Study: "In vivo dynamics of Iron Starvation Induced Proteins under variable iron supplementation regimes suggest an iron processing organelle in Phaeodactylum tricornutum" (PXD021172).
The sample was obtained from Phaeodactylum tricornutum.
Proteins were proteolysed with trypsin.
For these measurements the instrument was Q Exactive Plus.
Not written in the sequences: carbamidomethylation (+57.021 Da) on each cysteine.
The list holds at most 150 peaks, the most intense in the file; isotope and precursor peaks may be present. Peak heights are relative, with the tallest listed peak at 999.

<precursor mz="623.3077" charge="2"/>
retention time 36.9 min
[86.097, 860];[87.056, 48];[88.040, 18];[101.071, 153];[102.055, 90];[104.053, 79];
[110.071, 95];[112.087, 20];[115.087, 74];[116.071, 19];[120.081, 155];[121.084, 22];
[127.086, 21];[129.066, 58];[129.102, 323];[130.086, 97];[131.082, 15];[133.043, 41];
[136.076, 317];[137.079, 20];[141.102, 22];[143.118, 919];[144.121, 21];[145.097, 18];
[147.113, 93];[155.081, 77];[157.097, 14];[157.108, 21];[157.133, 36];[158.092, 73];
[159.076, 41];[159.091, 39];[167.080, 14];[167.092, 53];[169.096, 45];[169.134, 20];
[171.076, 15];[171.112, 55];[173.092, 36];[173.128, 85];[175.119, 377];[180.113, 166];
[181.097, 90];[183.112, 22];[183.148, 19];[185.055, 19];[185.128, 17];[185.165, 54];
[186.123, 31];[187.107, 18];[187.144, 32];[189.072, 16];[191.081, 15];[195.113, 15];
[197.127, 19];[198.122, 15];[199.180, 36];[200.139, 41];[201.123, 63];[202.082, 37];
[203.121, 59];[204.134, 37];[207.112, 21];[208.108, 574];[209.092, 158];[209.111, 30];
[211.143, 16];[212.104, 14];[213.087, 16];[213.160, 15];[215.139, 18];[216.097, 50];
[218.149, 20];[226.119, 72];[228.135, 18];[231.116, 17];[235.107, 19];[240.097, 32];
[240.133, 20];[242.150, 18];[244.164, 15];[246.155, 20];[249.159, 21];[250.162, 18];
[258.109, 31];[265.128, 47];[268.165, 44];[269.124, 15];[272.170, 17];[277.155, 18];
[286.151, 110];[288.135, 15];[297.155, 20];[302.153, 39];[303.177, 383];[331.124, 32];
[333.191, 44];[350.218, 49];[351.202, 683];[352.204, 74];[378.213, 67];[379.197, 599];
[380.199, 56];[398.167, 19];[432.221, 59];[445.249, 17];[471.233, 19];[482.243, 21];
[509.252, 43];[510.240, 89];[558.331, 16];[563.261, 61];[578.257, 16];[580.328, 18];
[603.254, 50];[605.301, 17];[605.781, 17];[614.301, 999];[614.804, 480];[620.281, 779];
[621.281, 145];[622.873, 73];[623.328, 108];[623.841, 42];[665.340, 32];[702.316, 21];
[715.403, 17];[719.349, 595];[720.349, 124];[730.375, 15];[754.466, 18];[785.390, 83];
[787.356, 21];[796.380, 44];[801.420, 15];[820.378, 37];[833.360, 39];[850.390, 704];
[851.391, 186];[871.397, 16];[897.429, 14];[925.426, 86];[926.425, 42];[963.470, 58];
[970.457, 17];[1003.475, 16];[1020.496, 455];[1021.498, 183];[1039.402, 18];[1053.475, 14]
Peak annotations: y1 at 175.119, y2 at 303.177, y3 at 432.221, y4 at 563.261, y5 at 620.281, y6 at 719.349, y7 at 850.390, y8 at 963.470, y8²⁺ at 482.243, y9 at 1020.496, b2 at 226.119, y1-H2O at 157.108, y1-NH3 at 158.092, y2-NH3 at 286.151, y5-NH3 at 603.254, y6-NH3 at 702.316, y7-NH3 at 833.360, y9-NH3 at 1003.475, b2-H2O at 208.108, b2-NH3 at 209.092, b3-H2O at 265.128, b4-H2O at 378.213, b4-NH3 at 379.197, b5-H2O at 509.252, b5-NH3 at 510.240, b7-H2O at 665.340, b8-H2O at 796.380, b9-H2O at 925.426, b10-H2O at 1053.475, a1 at 101.071, a2 at 198.122, parent-H2O²⁺ at 614.301, internal PG-CO at 127.086, internal VG-CO at 129.102, internal GI-CO at 143.118, internal PG at 155.081, internal VG at 157.097, internal GI at 171.112, internal MV-CO at 203.121, internal MV at 231.116, internal EQ-H2O at 240.097, internal EQ at 258.109, internal PGI at 268.165, internal MVG at 288.135, internal GIM at 302.153, immonium L/I at 86.097, immonium E at 102.055, immonium M at 104.053, immonium R-NH3 at 112.087, internal GI-CO isotope at 144.121, b2-H2O isotope at 209.111, b4-NH3 isotope at 380.199, parent-H2O²⁺ isotope at 614.804, y5 isotope at 621.281, y6 isotope at 720.349, y7 isotope at 851.391, b9-H2O isotope at 926.425, y9 isotope at 1021.498
Proposed peptide: QPGIMVGMEQR
Posterior probability: 99%
Modified residues: none
Formula: C51H88N16O16S2
Theoretical neutral mass: 1244.6006 Da
Precursor mass error: +0.2 ppm